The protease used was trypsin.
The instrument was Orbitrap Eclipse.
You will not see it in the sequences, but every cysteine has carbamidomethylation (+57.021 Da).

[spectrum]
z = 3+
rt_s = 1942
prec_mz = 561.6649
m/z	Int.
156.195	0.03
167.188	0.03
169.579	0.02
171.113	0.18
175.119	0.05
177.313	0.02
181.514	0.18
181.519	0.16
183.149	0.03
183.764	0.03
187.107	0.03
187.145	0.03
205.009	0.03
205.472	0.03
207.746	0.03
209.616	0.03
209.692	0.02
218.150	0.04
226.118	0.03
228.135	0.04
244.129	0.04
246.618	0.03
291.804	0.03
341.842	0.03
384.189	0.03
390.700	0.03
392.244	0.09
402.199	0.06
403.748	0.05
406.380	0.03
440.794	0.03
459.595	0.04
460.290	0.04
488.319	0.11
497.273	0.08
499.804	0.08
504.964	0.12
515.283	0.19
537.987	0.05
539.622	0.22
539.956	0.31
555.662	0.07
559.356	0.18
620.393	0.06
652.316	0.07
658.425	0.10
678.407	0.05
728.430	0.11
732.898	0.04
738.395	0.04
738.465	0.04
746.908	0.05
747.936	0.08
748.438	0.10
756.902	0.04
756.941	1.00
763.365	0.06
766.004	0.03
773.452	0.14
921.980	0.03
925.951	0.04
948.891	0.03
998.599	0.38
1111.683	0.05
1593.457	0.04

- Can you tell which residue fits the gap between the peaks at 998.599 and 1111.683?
  Observed 113.084, residue mass 113.084, matched to leucine or isoleucine (L/I).

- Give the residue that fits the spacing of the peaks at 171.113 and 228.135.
  The gap equals 57.022 and corresponds to glycine (G), which has a residue mass of 57.021.

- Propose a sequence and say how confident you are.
  AVGTDKLPKDVATVIR
Match confidence: 0.99
Next best: none close

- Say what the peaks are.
  175.12 y1+
488.32 y4+
559.36 y5+
658.43 y6+
773.45 y7+
998.60 y9+
499.80 y9++
1111.68 y10+
620.39 y11++
728.43 y13++
756.94 y14++
504.96 y14+++
537.99 y15+++
171.11 b2+
228.14 b3+
747.94 y14-H2O++
555.66 precursor-H2O+++
244.13 int. DK
402.20 int. GTDK
748.44 y14-H2O++ 13C